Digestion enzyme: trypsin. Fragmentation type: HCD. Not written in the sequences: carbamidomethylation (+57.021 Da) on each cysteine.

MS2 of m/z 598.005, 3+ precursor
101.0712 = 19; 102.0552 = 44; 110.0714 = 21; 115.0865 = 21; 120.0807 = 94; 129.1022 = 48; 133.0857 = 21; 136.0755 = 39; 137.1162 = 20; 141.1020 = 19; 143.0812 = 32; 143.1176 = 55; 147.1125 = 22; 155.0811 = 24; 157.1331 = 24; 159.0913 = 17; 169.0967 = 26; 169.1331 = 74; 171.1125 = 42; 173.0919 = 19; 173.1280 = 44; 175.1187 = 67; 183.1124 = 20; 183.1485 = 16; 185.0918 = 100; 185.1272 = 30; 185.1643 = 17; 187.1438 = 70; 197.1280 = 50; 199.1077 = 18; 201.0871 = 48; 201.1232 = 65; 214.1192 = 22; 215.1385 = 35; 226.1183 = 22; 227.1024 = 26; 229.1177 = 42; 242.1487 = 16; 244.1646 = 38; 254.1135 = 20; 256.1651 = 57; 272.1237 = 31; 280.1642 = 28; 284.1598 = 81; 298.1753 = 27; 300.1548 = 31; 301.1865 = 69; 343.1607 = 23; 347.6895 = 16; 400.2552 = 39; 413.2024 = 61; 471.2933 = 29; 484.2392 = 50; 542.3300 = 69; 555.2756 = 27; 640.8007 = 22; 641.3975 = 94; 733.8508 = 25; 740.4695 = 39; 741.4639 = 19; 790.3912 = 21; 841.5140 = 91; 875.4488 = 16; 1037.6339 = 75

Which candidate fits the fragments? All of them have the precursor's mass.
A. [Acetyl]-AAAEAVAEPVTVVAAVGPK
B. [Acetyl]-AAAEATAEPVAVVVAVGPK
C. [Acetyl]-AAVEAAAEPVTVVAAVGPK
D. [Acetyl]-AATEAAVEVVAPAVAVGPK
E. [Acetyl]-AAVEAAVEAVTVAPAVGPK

Choice C, [Acetyl]-AAVEAAAEPVTVVAAVGPK.

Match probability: 0.99
Ion assignments:
102.0552 E immonium
129.1022 y1-H2O
147.1125 y1
185.0918 b2
214.1192 AAA internal
242.1487 VAA internal
244.1646 y2
254.1135 EAA-H2O internal
256.1651 a3
272.1237 EAA internal
280.1642 PVT-H2O internal
284.1598 b3
298.1753 PVT internal
300.1548 AVE internal
301.1865 y3
343.1607 EAAA internal
400.2552 y4
413.2024 b4
471.2933 y5
484.2392 b5
542.3300 y6
555.2756 b6
641.3975 y7
740.4695 y8
841.5140 y9
1037.6339 y11